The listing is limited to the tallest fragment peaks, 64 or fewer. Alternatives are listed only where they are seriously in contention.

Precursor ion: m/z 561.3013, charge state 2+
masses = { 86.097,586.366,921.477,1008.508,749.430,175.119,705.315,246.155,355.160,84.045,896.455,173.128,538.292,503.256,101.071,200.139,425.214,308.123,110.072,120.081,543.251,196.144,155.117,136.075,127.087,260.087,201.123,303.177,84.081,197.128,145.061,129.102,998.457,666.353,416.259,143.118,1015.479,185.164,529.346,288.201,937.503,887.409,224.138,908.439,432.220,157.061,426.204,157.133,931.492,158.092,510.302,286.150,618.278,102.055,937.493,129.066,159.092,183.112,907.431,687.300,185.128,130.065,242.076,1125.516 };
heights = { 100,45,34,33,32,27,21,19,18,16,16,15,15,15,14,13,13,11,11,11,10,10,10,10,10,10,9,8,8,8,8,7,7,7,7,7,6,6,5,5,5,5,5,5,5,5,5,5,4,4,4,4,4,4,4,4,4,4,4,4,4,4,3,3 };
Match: LSD[+57.0215]YGLQLR (probable)
Mass error: +0.3 ppm
Share of listed intensity explained: 53%
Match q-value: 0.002
Source protein: Small ribosomal subunit protein uS4 (rpsD, O52759)
Location: 48-56
Taxon: Pseudomonas aeruginosa
Precursor neutral mass: 1120.588 Da
Order not fixed by the main ion series: none
Peak identities: 84.045 imm Q-NH3; 86.097 imm L/I; 101.071 imm Q; 136.075 imm Y; 158.092 y1-NH3; 173.128 a2; 175.119 y1; 183.112 b2-H2O; 201.123 b2; 242.076 SD[+57.0215]-H2O internal; 260.087 SD[+57.0215] internal; 288.201 y2; 355.160 b3-H2O; 416.259 y3; 529.346 y4; 586.366 y5; 749.430 y6; 921.477 y7; 1008.508 y8

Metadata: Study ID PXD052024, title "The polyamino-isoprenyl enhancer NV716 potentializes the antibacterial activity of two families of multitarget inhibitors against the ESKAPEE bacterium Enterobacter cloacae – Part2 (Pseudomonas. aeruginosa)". Source species: Pseudomonas aeruginosa BWHPSA046. Proteolysis: trypsin. Source instrument: Q Exactive Plus. Fragments with a clear isotope pattern were recalculated as singly charged ions.